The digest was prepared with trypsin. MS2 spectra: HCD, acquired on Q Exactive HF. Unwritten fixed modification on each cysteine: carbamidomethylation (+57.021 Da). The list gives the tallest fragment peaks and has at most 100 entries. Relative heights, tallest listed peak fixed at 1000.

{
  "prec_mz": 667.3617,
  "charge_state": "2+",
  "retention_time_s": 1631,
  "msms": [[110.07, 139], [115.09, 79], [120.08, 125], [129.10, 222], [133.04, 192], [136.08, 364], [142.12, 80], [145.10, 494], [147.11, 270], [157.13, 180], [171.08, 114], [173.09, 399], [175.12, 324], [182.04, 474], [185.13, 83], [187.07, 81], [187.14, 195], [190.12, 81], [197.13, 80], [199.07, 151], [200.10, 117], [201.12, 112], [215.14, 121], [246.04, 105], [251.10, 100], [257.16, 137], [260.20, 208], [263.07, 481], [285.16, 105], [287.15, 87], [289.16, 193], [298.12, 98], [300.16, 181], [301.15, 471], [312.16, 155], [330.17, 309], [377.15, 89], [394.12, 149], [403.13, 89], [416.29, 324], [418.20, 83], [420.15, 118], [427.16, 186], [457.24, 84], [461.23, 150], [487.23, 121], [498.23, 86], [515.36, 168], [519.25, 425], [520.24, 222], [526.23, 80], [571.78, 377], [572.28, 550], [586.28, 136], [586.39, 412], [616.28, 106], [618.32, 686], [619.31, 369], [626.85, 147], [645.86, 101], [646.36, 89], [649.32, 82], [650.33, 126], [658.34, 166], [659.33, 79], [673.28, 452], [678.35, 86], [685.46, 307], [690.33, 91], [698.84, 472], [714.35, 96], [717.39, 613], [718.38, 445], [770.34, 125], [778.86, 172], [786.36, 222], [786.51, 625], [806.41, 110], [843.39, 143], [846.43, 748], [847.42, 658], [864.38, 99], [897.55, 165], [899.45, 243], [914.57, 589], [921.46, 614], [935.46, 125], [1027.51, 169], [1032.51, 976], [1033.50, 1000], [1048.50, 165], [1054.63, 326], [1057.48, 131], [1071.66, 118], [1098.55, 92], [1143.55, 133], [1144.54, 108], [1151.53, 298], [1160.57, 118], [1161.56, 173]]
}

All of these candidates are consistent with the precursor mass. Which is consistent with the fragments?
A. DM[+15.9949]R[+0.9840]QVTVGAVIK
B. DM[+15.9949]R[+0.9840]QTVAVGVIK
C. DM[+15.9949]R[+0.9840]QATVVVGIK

B fits best.

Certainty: fairly high, 90%
Labelled peaks: y1 147.11, y2 260.20, y4 416.29, y5 515.36, y6 586.39, y7 685.46, y8 786.51, y9 914.57, y10 1071.66, b2 263.07, b3 420.15, y1-H2O 129.10, y9-NH3 897.55, y10-NH3 1054.63, b2-CH4SO 199.07, b3-NH3 403.13